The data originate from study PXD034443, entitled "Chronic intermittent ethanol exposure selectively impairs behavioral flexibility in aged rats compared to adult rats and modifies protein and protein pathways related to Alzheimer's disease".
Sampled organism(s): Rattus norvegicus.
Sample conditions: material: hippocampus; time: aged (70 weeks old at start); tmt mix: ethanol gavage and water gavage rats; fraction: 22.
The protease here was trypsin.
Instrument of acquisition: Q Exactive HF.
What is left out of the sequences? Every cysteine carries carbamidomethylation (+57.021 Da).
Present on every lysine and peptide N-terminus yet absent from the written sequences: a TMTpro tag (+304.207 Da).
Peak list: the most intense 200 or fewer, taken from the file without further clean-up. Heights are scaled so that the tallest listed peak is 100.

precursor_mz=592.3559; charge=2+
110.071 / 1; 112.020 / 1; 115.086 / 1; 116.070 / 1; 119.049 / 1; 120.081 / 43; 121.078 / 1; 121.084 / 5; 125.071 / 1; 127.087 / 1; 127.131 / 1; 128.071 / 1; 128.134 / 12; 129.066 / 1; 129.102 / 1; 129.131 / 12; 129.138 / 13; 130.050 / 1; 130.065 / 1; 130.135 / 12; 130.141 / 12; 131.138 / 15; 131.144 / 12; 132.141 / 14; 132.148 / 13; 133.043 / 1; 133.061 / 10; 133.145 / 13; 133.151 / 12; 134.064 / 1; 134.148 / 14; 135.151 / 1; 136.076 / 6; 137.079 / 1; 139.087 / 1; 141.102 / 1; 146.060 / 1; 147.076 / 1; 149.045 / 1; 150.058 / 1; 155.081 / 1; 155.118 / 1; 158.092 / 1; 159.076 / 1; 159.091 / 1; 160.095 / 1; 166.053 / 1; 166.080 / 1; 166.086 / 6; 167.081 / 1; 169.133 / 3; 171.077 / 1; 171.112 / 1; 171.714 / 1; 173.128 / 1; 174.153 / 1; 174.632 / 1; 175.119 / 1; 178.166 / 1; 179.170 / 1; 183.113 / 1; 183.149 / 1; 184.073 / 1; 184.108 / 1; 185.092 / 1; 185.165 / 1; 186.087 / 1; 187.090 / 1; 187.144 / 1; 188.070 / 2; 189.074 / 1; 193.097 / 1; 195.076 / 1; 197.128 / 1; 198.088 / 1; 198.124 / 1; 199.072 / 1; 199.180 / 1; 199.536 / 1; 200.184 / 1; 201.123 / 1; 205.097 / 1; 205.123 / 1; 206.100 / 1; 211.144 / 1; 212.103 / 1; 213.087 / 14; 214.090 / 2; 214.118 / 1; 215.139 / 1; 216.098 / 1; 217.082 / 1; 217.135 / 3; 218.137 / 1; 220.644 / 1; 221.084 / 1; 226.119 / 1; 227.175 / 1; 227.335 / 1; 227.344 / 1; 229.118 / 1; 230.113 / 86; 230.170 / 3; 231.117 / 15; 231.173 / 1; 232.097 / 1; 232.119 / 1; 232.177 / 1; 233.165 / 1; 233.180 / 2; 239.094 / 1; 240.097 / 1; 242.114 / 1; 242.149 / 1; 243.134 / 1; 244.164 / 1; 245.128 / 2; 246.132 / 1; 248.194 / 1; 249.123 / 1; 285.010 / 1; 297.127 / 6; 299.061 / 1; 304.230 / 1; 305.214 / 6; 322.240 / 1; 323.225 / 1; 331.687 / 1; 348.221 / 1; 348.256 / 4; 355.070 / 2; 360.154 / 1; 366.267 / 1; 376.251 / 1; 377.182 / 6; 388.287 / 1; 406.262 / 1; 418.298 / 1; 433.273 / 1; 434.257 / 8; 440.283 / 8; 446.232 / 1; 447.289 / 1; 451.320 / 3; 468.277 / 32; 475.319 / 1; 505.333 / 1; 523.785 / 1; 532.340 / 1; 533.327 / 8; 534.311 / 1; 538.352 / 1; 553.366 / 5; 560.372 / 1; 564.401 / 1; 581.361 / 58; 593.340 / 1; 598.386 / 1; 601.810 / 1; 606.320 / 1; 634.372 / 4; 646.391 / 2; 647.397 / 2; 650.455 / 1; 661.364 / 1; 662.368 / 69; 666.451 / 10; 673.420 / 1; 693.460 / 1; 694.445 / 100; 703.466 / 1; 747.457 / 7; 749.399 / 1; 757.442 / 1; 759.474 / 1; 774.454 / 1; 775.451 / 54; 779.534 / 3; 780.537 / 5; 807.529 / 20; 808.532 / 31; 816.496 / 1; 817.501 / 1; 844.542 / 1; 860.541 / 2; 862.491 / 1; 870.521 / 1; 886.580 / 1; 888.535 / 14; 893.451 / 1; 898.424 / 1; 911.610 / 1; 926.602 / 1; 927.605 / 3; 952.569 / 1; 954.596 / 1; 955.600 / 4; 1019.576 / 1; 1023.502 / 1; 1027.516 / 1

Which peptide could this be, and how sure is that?
YLLLFPN [90%]

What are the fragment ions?
Imm-F (120.081), Imm-F isotope (121.084), reporter ion (127.131), reporter ion (128.134), reporter ion (129.131), reporter ion (129.138), reporter ion (130.135), reporter ion (130.141), reporter ion (131.138), reporter ion (131.144), reporter ion (132.141), reporter ion (132.148), reporter ion (133.145), reporter ion (133.151), reporter ion (134.148), reporter ion (135.151), Imm-Y (136.076), Imm-Y isotope (137.079), internal LL-28 (199.180), internal LL-28 isotope (200.184), y2-18 (212.103), y2-17 (213.087), y2-17 isotope (214.090), internal FP-28 (217.135), internal FP-28 isotope (218.137), internal LL (227.175), y2 (230.113), y2 isotope (231.117), y2 2nd isotope (232.119), internal FP (245.128), internal FP isotope (246.132), whole tag (305.214), y3-17 (360.154), y3 (377.182), a1 (440.283), b1 (468.277), a2 (553.366), b2 (581.361), a3 (666.451), b3 (694.445), a4 (779.534), b4 (807.529), a5 (926.602), b5 (954.596)

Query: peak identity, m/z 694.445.
The ion at m/z 694.445 is b3, corresponding to the first 3 residues (YLL), charge 1+.

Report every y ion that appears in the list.
y2 and y3.